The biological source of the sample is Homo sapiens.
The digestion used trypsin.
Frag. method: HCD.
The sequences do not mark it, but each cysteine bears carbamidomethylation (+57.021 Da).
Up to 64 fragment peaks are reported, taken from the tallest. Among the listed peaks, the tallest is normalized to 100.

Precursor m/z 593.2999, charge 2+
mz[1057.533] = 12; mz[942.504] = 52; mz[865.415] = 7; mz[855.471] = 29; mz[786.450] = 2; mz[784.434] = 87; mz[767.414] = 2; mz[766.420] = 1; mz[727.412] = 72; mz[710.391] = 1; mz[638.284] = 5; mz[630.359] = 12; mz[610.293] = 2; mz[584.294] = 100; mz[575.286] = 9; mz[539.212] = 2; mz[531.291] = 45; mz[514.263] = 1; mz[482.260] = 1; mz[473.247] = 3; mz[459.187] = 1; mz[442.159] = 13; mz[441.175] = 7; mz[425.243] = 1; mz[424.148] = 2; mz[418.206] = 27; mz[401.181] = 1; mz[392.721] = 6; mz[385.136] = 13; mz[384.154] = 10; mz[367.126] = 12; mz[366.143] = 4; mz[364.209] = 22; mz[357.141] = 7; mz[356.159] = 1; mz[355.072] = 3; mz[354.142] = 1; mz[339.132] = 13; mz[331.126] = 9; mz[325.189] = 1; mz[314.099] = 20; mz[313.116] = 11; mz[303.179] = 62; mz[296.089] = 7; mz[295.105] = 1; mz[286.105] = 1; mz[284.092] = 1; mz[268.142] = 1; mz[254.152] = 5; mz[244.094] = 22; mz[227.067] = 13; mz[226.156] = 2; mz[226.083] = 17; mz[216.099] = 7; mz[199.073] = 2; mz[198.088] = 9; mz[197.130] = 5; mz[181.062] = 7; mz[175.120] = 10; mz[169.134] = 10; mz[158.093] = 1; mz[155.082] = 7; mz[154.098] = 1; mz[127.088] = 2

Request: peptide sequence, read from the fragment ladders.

Neutral precursor mass: 1184.585 Da, from m/z 593.2999 at charge 2+.

Reading from the C-terminal end, the y series starts at water plus a proton (19.018):
y1 175.120: +156.102 = R
y(n) 303.179: +128.059 = a gap consistent with Q, or A + G
y(n) 418.206: +115.027 = D
y(n) 531.291: +113.085 = L/I
y(n) 630.359: +99.068 = V
y(n) 727.412: +97.053 = P
y(n) 784.434: +57.022 = G
y(n) 855.471: +71.037 = A
y(n) 942.504: +87.033 = S
y(n) 1057.533: +115.029 = D
The gap from the last y ion to the whole peptide (MH+) is 128.06, which corresponds to Q

We read the b series from the N-terminus, starting from a proton (1.007):
b2 244.094: +243.087 = a gap consistent with D + Q, or E + N, or G + W
b3 331.126: +87.032 = S
b(n) 459.187: +128.061 = a gap consistent with Q, or A + G

From these steps alone: QDSAGPVLD[128.059 Da]R. L stands for leucine or isoleucine, which have the same mass.

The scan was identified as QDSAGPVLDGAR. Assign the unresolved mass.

GA weighs 128.059, for the gap of 128.059.
Whole peptide: calculated 1184.579 Da, measured 1184.585.

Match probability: 99%
What each peak is: 127.088 is GP-CO internal | 155.082 is GP internal | 158.093 is y1-NH3 | 169.134 is PV-CO internal | 175.120 is y1 | 197.130 is PV internal | 216.099 is a2 | 226.083 is b2-H2O | 227.067 is b2-NH3 | 244.094 is b2 | 254.152 is GPV internal | 303.179 is y3 | 313.116 is b3-H2O | 314.099 is b3-NH3 | 325.189 is AGPV internal | 331.126 is b3 | 364.209 is y7++ | 384.154 is b4-H2O | 385.136 is b4-NH3 | 392.721 is y8++ | 401.181 is y4-NH3 | 418.206 is y4 | 425.243 is PVLD internal | 441.175 is b5-H2O | 442.159 is b5-NH3 | 459.187 is b5 | 482.260 is PVLDG internal | 514.263 is y5-NH3 | 531.291 is y5 | 539.212 is b6-NH3 | 584.294 is precursor-H2O++ | 630.359 is y6 | 638.284 is b7-NH3 | 710.391 is y7-NH3 | 727.412 is y7 | 766.420 is y8-H2O | 767.414 is y8-NH3 | 784.434 is y8 | 855.471 is y9 | 865.415 is b9-H2O | 942.504 is y10 | 1057.533 is y11